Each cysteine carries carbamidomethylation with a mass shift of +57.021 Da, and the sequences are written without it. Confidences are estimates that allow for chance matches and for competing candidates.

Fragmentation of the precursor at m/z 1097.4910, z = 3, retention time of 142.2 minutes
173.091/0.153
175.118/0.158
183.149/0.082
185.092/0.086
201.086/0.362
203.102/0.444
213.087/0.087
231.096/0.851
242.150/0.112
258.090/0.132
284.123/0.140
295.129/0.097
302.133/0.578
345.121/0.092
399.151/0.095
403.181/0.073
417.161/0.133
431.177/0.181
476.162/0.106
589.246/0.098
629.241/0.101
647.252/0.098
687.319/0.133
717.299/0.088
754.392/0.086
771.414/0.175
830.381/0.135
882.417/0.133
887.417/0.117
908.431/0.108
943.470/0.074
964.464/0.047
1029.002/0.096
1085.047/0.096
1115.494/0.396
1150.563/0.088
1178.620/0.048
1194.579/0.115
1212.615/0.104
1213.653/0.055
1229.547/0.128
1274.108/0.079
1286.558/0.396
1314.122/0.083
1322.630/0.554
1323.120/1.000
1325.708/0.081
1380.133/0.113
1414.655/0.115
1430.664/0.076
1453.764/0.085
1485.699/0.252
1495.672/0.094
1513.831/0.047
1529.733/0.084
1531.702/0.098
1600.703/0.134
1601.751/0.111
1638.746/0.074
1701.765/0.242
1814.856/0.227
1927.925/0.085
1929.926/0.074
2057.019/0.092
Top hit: TEAETDPCSMLQILTDAKGNPMAEFSMFR (prob. 90%)
Mods: only the fixed ones
Formula: C139H220N36O48S4
Bonds covered: 20 of 28
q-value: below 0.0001
Protein match: Invasion associated family protein (SPO1933, Q5LS37)
Residues the ladder does not order: T1-E2, C8-S9, L11-Q12, P21-M22, A23-E24, F25-F28
Peak labels: 175.118 = y1, 687.319 = y5, 887.417 = y7, 1115.494 = y9, 1229.547 = y10, 1286.558 = y11, 1414.655 = y12, 1485.699 = y13, 1600.703 = y14, 1701.765 = y15, 1814.856 = y16, 1927.925 = y17, 964.464 = y17++, 1085.047 = y19++, 1150.563 = y20++, 1274.108 = y22++, 1322.630 = y23++, 1380.133 = y24++, 1430.664 = y25++, 231.096 = b2, 302.133 = b3, 431.177 = b4, 647.252 = b6, 1314.122 = y23-NH3++, 213.087 = b2-H2O, 284.123 = b3-H2O, 629.241 = b6-H2O, 203.102 = a2, 403.181 = a4, 173.091 = internal-EA-CO, 201.086 = internal-EA, 242.150 = internal-LQ, 258.090 = internal-PC, 345.121 = internal-PCS, 417.161 = internal-AETD, 476.162 = internal-PCSM, 589.246 = internal-PCSML, 717.299 = internal-PCSMLQ, 1323.120 = y23++ isotope

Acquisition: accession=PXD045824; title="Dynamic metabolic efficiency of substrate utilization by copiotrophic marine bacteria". Organisms in this study: Alteromonas macleodii and Ruegeria pomeroyi DSS-3. Conditions of this sample: strain: DSS-3; material: cells; medium: glucose + acetate. Protease: trypsin. The data come from Orbitrap Fusion.